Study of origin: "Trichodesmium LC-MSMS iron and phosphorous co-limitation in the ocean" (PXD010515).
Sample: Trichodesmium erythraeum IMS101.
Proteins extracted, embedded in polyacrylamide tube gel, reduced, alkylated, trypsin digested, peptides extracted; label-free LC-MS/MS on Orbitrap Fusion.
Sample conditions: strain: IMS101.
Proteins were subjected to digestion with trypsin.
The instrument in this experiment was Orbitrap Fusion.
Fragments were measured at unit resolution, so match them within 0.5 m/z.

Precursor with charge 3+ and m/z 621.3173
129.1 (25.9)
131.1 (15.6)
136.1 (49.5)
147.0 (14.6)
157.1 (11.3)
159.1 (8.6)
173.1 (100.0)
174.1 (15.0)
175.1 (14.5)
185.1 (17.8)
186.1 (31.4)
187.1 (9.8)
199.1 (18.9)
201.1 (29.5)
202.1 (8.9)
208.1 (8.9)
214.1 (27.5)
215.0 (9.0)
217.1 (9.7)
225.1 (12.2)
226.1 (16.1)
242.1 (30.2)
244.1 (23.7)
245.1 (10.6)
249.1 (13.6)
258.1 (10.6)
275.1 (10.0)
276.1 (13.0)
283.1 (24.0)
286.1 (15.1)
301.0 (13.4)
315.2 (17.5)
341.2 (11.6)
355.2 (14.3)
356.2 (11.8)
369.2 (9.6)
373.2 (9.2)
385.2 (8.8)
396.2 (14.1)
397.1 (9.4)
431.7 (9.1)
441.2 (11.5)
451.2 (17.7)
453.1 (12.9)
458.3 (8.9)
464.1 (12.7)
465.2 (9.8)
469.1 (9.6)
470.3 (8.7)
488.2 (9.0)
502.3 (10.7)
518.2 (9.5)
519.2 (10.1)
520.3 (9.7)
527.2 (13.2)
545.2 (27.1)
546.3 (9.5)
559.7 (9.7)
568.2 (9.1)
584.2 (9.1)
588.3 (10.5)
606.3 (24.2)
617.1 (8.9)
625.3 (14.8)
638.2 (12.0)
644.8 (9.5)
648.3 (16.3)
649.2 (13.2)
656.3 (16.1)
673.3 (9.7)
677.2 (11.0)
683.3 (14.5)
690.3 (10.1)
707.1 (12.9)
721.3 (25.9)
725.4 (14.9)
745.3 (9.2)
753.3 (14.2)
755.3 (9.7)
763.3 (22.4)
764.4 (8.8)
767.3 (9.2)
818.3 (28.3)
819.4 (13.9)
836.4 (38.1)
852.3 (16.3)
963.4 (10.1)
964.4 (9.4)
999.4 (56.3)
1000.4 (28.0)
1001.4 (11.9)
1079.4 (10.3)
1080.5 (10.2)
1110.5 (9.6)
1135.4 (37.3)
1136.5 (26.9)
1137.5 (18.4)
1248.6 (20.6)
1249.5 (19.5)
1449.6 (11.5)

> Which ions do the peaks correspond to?
173.1 a2, 1135.4 y10, 201.1 b2, 1136.5 y10 iso1, 129.1 y1-18, 763.3 y6, 1248.6 y11, 1249.5 y11 iso1, 315.2 b3, 648.3 y5, 625.3 y11^2+, 147.0 y1, 396.2 b4-18, 276.1 y2, 502.3 y4-17, 258.1 y2-18, 519.2 y4, 963.4 y8, 745.3 y6-18, 568.2 y10^2+, 431.7 y7^2+, 764.4 y6 iso1

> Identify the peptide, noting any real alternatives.
#1 TVNVSILGDTVDEKDEK (firm)